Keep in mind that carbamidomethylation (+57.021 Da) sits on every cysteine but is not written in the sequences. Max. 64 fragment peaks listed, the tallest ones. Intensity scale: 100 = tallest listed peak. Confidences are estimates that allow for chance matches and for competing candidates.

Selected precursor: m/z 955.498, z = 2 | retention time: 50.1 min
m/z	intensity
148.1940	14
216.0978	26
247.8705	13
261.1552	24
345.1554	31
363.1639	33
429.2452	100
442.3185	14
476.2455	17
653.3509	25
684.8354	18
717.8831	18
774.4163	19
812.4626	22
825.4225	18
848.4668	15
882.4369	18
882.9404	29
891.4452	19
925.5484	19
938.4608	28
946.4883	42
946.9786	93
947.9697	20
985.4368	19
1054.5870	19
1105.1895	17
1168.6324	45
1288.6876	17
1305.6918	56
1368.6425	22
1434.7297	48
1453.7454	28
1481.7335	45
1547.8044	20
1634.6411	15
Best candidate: NTFIEHNEINRIPANK
Estimated confidence: very high
Other possibilities: n/a
Modifications: none
Chemical formula: C83H132N26O26
Explained intensity: 85%
Backbone bonds with an ion: 12 of 15
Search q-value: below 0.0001
Source protein: Ribonuclease J (rnj, A0ABM5LVU7)
Matched peaks: 216.0978 is b_2, 261.1552 is y_2, 345.1554 is b_3-H2O, 363.1639 is b_3, 429.2452 is y_4, 476.2455 is b_4, 653.3509 is y_11++, 684.8354 is b_11++, 717.8831 is y_12++, 774.4163 is y_13++, 812.4626 is y_7, 825.4225 is b_14++, 882.4369 is b_15++, 882.9404 is b_15++ isotope, 925.5484 is y_8, 946.4883 is p-H2O++, 946.9786 is p-NH3++, 985.4368 is b_8, 1054.5870 is y_9, 1168.6324 is y_10, 1288.6876 is y_11-NH3, 1305.6918 is y_11, 1368.6425 is b_11, 1434.7297 is y_12, 1453.7454 is a_12, 1481.7335 is b_12, 1547.8044 is y_13

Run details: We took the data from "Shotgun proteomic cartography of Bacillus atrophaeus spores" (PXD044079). Sample species: Bacillus atrophaeus ATCC 9372. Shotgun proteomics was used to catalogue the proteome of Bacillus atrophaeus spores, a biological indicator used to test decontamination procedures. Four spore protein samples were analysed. Recorded for this sample: strain: ATCC 9372; material: spores; extract: SDS-PAGE single band, trypsin digest. The digest was prepared with trypsin. Spectra from Q Exactive HF.